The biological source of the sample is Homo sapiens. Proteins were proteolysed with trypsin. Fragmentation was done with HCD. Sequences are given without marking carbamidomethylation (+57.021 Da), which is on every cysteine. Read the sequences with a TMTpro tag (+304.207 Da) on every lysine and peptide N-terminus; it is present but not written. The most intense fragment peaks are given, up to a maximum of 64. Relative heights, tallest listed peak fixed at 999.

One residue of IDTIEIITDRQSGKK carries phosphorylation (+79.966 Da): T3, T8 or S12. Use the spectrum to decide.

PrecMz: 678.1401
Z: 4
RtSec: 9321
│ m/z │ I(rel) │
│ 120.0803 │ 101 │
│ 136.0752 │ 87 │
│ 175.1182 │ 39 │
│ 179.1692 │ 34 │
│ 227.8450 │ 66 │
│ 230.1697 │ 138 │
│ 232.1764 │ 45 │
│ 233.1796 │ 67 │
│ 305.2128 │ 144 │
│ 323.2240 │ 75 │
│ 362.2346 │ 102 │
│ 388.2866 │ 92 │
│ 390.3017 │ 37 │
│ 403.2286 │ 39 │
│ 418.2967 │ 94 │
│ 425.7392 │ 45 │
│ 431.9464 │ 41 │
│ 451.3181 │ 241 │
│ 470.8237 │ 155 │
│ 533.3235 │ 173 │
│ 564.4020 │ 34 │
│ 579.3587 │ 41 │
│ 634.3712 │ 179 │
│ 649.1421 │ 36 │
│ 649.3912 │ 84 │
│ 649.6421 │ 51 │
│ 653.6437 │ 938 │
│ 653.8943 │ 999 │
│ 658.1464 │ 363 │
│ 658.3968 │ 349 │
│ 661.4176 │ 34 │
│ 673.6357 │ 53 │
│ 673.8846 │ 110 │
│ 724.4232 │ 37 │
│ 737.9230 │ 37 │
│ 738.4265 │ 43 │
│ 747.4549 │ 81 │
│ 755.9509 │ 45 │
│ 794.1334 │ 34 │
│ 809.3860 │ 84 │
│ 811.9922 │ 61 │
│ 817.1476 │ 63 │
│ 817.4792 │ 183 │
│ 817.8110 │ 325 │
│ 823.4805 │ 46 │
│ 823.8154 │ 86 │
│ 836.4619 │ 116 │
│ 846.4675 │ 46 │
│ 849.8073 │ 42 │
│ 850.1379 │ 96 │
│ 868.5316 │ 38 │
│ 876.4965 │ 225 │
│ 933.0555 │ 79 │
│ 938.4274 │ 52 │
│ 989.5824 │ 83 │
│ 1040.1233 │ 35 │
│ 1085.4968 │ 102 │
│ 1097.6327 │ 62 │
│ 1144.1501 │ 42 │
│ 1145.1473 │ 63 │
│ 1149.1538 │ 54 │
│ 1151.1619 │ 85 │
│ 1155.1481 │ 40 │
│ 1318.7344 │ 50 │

S12 carries the modification: IDTIEIITDRQS[Phospho]GKK. On the basis of b10(2+) at 737.9230 and b9 at 1318.7344, the site that fits is S12, not T8. Fits S12, not T3: b3 at 634.3712, b4 at 747.4549 and b5 at 876.4965.

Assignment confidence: highly likely, 95%
Matched peaks: 305.2128: cleaved tag, 390.3017: a1, 418.2967: b1, 451.3181: y1, 470.8237: y3(2+), 533.3235: b2, 634.3712: b3, 653.6437: precursor-H3PO4(4+), 653.8943: precursor-H3PO4(4+)+i, 673.6357: precursor-H2O(4+), 673.8846: precursor-NH3(4+), 737.9230: b10(2+), 738.4265: b10(2+)+i, 747.4549: b4, 811.9922: y9-H3PO4(2+), 836.4619: b12-H3PO4(2+), 868.5316: y10-H3PO4(2+), 876.4965: b5, 933.0555: y11-H3PO4(2+), 989.5824: b6, 1040.1233: y13-H3PO4(2+), 1097.6327: y14-H3PO4(2+), 1318.7344: b9